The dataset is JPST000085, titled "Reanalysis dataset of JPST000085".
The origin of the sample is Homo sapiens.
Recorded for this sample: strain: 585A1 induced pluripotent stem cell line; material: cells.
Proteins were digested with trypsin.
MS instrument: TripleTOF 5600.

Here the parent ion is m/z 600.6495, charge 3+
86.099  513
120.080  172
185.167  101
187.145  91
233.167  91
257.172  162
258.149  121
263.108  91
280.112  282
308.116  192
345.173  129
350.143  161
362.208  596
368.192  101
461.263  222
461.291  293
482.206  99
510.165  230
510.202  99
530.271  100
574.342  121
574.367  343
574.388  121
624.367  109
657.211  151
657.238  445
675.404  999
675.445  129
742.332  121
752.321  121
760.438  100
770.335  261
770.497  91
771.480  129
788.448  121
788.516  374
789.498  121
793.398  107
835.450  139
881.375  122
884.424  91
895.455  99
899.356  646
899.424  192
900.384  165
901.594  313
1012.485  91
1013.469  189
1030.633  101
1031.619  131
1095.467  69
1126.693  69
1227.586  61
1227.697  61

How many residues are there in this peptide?
A total of 15 residues.

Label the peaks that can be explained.
L/I immonium at 86.099, F immonium at 120.080, y2-NH3 at 258.149, a2 at 280.112, y3-NH3 at 345.173, y3 at 362.208, y4 at 461.263, b4 at 510.165, y5 at 574.367, b5 at 657.238, y6 at 675.404, b6-H2O at 752.321, b7 at 899.356, y9 at 1030.633, y10-NH3 at 1126.693

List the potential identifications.
C(cam)FSDFIELLTLVSQK - 0.99

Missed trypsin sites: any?
None present.